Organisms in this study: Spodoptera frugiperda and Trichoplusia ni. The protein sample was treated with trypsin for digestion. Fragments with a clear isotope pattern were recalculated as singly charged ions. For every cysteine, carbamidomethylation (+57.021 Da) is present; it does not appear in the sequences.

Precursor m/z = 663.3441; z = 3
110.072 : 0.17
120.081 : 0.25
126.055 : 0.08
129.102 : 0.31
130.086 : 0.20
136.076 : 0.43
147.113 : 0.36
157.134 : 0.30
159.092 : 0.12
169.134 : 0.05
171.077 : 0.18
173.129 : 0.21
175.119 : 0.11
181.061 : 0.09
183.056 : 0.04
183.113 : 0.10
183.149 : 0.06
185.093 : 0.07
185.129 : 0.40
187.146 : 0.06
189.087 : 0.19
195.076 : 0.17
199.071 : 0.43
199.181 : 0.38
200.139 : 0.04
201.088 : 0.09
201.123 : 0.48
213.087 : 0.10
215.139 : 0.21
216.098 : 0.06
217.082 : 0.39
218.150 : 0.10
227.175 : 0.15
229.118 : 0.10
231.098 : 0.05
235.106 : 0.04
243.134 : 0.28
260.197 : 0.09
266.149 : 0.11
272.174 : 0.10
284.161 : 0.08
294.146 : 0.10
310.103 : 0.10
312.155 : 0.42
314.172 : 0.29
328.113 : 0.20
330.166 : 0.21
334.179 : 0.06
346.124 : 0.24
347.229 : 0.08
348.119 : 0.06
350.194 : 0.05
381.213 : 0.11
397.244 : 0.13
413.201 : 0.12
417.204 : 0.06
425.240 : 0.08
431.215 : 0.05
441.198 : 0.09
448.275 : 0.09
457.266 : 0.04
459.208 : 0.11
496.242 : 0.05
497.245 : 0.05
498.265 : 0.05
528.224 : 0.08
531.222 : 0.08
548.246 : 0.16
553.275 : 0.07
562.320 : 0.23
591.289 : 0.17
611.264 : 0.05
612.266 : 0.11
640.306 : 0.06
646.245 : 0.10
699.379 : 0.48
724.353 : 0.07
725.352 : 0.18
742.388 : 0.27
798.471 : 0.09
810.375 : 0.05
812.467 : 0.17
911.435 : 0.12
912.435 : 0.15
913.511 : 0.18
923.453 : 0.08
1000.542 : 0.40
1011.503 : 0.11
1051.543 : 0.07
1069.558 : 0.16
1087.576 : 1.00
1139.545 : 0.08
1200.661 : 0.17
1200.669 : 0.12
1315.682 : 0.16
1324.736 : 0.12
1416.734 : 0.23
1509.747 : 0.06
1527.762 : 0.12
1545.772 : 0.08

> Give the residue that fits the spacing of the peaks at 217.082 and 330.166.
The step is 113.084; leucine or isoleucine (L/I) has residue mass 113.084 and matches it.

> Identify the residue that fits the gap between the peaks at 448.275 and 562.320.
Peak-to-peak difference 114.045; matches asparagine (N), residue mass 114.043.

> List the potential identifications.
ESLIETDISSTIHNTSLK
Posterior probability: 0.99

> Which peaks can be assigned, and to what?
m/z 147.113: y1
m/z 260.197: y2
m/z 347.229: y3
m/z 448.275: y4
m/z 562.320: y5
m/z 699.379: y6
m/z 350.194: y6++
m/z 812.467: y7
m/z 913.511: y8
m/z 1000.542: y9
m/z 1087.576: y10
m/z 1200.661: y11
m/z 1315.682: y12
m/z 1416.734: y13
m/z 1545.772: y14
m/z 217.082: b2
m/z 330.166: b3
m/z 129.102: y1-H2O
m/z 130.086: y1-NH3
m/z 1069.558: y10-H2O
m/z 1527.762: y14-H2O
m/z 199.071: b2-H2O
m/z 312.155: b3-H2O
m/z 425.240: b4-H2O
m/z 189.087: a2
m/z 328.113: int ETD-H2O
m/z 346.124: int ETD
m/z 457.266: int LIET
m/z 459.208: int IETD
m/z 110.072: imm(H)

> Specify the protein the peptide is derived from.
SFRICE_023337 (SFRICE_023337, A0A2H1WRE9, Spodoptera frugiperda), residues 552 to 569.

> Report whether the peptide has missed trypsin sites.
There are none.

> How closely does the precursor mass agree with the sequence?
The mass error is -0.2 ppm, as the calculated m/z is 663.3443.

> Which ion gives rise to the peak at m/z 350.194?
The ion y6++ accounts for m/z 350.194: the last 6 residues (HNTSLK), charge 2+.